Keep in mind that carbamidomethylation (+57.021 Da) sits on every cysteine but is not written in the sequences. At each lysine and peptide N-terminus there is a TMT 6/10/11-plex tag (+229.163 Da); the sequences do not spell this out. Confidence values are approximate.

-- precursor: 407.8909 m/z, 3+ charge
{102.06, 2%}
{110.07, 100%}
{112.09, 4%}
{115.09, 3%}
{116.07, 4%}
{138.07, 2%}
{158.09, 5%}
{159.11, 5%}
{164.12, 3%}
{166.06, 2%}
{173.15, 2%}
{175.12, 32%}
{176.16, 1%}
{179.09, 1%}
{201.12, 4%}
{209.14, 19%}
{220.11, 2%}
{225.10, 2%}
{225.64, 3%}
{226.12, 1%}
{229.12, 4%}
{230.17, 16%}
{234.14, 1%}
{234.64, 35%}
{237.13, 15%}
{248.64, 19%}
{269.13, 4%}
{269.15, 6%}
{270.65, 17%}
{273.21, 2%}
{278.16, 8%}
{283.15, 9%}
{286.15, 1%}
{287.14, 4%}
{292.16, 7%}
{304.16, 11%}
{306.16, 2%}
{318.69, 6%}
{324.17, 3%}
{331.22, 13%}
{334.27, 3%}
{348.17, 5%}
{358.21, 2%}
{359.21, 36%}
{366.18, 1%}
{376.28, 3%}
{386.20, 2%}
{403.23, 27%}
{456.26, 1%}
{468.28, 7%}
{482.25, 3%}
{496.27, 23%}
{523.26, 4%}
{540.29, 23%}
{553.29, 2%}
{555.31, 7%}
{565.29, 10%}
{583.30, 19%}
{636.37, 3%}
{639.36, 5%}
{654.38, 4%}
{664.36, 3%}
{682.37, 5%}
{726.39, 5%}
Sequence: EHSVHVER
Match probability: 99%
Not ruled out: n/a
Chemical formula: C49[13C]4H85N16[15N]O16
Calculated monoisotopic mass: 1220.6465 Da
Matched intensity: 82%
Protein match: Laminin subunit alpha-2 (Lama2, Q60675)
Order taken from the database: none
Ion assignments: 175.12 = y1, 304.16 = y2, 403.23 = y3, 540.29 = y4, 270.65 = y4²⁺, 639.36 = y5, 726.39 = y6, 359.21 = b1, 496.27 = b2, 248.64 = b2²⁺, 583.30 = b3, 292.16 = b3²⁺, 682.37 = b4, 158.09 = y1-NH3, 286.15 = y2-H2O, 287.14 = y2-NH3, 386.20 = y3-NH3, 523.26 = y4-NH3, 565.29 = b3-H2O, 283.15 = b3-H2O²⁺, 664.36 = b4-H2O, 331.22 = a1, 468.28 = a2, 555.31 = a3, 654.38 = a4, 201.12 = internal VE-CO, 209.14 = internal VH-CO, 225.10 = internal HS, 229.12 = internal VE, 237.13 = internal VH, 306.16 = internal HSV-H2O, 324.17 = internal HSV, 348.17 = internal HVE-H2O, 366.18 = internal HVE, 102.06 = E immonium, 110.07 = H immonium, 112.09 = R-NH3 immonium, 230.17 = cleaved tag

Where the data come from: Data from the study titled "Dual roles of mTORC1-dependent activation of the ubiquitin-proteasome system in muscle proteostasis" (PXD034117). Sampled organism(s): Mus musculus. The sample: material: skeletal muscle. The proteins underwent trypsin digestion. The mass spectrometer was Q Exactive HF.